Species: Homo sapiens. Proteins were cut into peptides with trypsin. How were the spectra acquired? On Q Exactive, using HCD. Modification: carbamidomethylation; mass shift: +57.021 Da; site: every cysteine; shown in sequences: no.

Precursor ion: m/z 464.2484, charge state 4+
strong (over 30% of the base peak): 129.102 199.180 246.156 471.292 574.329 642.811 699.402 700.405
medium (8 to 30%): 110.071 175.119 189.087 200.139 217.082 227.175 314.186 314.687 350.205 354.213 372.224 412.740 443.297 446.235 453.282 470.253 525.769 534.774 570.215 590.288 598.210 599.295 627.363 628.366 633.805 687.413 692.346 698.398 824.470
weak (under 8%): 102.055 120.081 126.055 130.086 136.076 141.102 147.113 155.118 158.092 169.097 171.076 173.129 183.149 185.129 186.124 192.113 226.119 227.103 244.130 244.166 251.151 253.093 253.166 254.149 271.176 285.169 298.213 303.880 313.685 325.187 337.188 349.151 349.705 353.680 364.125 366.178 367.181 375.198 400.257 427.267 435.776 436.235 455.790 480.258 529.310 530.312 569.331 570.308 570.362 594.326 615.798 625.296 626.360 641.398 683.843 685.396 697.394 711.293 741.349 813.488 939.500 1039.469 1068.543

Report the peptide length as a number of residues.
It has 17 residues.

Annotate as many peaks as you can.
175.12 → y1 +R
246.16 → y2 +A
375.20 → y3 +E
446.24 → y4 +A
574.33 → y5 +K
192.11 → y5(3+)
687.41 → y6 +L
824.47 → y7 +H
412.74 → y7(2+)
939.50 → y8 +D
470.25 → y8(2+)
1068.54 → y9 +E
534.77 → y9(2+)
599.30 → y10(2+) +E
642.81 → y11(2+) +S
692.35 → y12(2+) +V
200.14 → b2 +KA
271.18 → b3 +A
372.22 → b4 +T
471.29 → b5 +V
570.36 → b6 +V
158.09 → y1-NH3
525.77 → y9-H2O(2+)
590.29 → y10-H2O(2+)
633.81 → y11-H2O(2+)
253.17 → b3-H2O
254.15 → b3-NH3
354.21 → b4-H2O
453.28 → b5-H2O
443.30 → a5
189.09 → SE-CO internal
217.08 → SE internal
226.12 → AAT-H2O internal
244.13 → AAT internal
251.15 → HL internal
253.09 → DH internal
366.18 → DHL internal
102.06 → immonium E
110.07 → immonium H

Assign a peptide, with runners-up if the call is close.
KAATVVSEEDHLKAEAR
ID confidence: very high
Alternative assignments: none found

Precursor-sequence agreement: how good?
+0.1 ppm, based on a calculated m/z of 464.2483.

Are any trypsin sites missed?
Yes: after K1 and K13 (2 in all).

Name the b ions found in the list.
b2, b3, b4, b5 and b6.